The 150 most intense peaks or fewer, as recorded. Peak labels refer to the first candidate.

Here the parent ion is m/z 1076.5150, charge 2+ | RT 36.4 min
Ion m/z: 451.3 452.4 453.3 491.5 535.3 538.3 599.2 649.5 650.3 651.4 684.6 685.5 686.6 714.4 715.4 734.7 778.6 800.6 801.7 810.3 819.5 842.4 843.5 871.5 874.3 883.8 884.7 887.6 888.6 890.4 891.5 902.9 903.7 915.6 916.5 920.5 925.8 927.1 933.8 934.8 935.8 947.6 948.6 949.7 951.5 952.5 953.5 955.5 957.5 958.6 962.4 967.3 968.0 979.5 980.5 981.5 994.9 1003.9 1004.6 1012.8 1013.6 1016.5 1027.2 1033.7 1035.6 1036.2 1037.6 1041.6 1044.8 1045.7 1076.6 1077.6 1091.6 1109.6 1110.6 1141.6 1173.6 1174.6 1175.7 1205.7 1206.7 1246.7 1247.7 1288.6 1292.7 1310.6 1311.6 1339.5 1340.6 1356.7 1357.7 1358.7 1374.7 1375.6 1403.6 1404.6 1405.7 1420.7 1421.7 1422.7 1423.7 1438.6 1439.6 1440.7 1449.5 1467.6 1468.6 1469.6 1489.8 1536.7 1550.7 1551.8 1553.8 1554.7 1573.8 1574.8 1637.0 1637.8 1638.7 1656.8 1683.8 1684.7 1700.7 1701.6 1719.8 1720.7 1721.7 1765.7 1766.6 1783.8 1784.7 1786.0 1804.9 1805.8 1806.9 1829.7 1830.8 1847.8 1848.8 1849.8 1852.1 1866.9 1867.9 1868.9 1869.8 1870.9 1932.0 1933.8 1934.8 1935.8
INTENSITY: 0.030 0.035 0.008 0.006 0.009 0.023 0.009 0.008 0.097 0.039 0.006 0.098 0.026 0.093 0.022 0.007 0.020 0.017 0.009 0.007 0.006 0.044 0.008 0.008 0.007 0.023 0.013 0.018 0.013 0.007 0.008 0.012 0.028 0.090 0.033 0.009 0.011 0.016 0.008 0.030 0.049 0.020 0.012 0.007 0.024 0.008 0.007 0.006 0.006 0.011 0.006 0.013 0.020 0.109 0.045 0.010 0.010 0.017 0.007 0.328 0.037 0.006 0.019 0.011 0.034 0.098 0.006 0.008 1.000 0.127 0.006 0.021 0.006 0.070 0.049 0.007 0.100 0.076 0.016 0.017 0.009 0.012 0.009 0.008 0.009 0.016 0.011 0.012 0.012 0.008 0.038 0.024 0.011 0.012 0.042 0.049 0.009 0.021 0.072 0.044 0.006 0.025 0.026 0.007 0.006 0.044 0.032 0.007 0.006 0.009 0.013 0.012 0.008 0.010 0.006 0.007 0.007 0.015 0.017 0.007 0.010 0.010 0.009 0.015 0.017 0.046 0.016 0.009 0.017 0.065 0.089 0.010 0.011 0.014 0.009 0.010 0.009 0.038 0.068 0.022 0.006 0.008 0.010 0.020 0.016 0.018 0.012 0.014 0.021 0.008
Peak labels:
- y1+, 451.3
- b1+, 452.4
- b1+ 13C, 453.3
- y2+, 538.3
- y3+, 685.5
- y3+ 13C, 686.6
- b3+, 714.4
- b3+ 13C, 715.4
- b4+, 842.4
- b4+ 13C, 843.5
- a5+, 951.5
- b5+, 979.5
- b5+ 13C, 980.5
- y7+, 1173.6
- y7+ 13C, 1174.6
- y9-H2O+, 1420.7
- y9-NH3+, 1421.7
- y9-NH3+ 13C, 1422.7
- y9+, 1438.6
- a9+, 1439.6
- b9+, 1467.6
- b9+ 13C, 1468.6
Candidate: [iTRAQ8plex]-FM[Oxidation]DQHPEM[Oxidation]DFSK[iTRAQ8plex] - 90%
Modifications: an iTRAQ 8-plex tag on the N-terminus, oxidation on M2, oxidation on M8 and an iTRAQ 8-plex tag on K12
Bond coverage: 7 of 11
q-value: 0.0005
Source protein: Nuclear migration protein nudC (Nudc, Q63525)
Position in protein: 317-328
Order not fixed by the main ion series: M2-D3, P6-D9

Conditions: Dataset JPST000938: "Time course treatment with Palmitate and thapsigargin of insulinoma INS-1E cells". This sample is of Rattus rattus origin. Experimental condition: material: INS-1E insulinoma cells; strain: INS-1E. The protease used was trypsin. Instrument = LTQ Orbitrap Velos; fragmentation = CID. The fragment scans are low resolution (about ±0.5 m/z).